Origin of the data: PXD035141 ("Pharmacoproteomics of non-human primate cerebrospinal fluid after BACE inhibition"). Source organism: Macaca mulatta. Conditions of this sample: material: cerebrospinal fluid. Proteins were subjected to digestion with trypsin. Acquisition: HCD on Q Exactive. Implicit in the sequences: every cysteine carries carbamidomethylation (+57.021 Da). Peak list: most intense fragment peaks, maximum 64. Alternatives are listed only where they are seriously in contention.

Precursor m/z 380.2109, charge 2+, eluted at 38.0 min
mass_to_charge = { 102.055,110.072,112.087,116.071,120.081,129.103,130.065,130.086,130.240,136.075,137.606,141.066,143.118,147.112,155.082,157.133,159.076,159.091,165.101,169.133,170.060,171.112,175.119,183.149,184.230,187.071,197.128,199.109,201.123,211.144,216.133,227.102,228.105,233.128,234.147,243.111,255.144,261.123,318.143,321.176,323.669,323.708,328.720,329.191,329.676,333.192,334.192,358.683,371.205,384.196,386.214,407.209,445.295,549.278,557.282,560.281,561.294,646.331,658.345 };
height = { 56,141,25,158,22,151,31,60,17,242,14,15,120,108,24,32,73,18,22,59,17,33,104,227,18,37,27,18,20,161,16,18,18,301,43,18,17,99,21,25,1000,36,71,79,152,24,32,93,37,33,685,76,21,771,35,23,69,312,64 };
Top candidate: LPYGPGR
Confidence in the match: 99%
Modifications: none; Chemical formula: C35H54N10O9; Precursor mass error: -0.4 ppm; Share of listed intensity explained: 66%; Bond coverage: 5 of 6; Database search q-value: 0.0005; Residues whose order the peaks leave open: P5-G6
Fragment ions: 175.119 is y1, 329.191 is y3, 386.214 is y4, 549.278 is y5, 646.331 is y6, 323.669 is y6^2, 211.144 is b2, 183.149 is a2, 371.205 is parent-H2O^2, 155.082 is int. GP, 233.128 is int. PY-CO, 261.123 is int. PY, 318.143 is int. PYG, 112.087 is immonium R-NH3, 136.075 is immonium Y